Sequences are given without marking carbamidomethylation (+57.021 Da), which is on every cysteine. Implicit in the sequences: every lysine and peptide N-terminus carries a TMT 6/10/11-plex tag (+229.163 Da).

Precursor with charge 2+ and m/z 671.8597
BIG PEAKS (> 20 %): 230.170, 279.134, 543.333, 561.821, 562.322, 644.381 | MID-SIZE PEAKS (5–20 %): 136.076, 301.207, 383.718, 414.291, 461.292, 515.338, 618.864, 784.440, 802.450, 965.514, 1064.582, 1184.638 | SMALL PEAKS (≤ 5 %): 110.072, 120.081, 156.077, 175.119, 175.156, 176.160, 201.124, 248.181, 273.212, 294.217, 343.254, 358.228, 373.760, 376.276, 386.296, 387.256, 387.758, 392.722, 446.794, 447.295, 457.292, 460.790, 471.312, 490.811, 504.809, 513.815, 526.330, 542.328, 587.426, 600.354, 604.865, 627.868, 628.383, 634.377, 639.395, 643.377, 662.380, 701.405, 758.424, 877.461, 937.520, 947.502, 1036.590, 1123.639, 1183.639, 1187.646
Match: AGIETTYVPY
Confidence in the match: high, 99%
Alternatives: n/a
Formula: C60[13C]4H96N11[15N]O19
Monoisotopic mass: 1341.7019 Da
Precursor error: +2.2 ppm
Explained intensity: 32%
Bonds covered: 8 of 9
Source protein: Tripartite tricarboxylate transporter substrate binding protein (DQK91_02530, A0A6P1ZLY3)
Residues: 174-183
Protein's organism: Oceanidesulfovibrio marinus
Observed mass: 1341.705 Da
Interpreted peaks:
  279.134 y(2)
  230.170 intact tag
  136.076 immonium Y
  301.207 b(1)
  965.514 b(7)
  802.450 b(6)
  784.440 b(6)-18
  1064.582 b(8)
  600.354 b(4)
  947.502 b(7)-18
  273.212 a(1)
  937.520 a(7)
  471.312 b(3)
  701.405 b(5)
  1036.590 a(8)
  358.228 b(2)

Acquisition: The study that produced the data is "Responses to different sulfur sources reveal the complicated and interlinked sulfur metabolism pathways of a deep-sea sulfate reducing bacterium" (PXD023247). Species: Oceanidesulfovibrio marinus. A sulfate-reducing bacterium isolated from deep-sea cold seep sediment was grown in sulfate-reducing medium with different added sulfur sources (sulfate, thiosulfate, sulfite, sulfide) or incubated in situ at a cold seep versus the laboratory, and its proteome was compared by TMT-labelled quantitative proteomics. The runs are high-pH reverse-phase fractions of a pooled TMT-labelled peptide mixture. Conditions of this sample: run type: fraction series; strain: CS1; material: cells. The digest was prepared with trypsin. MS2 spectra: HCD, acquired on Q Exactive Plus.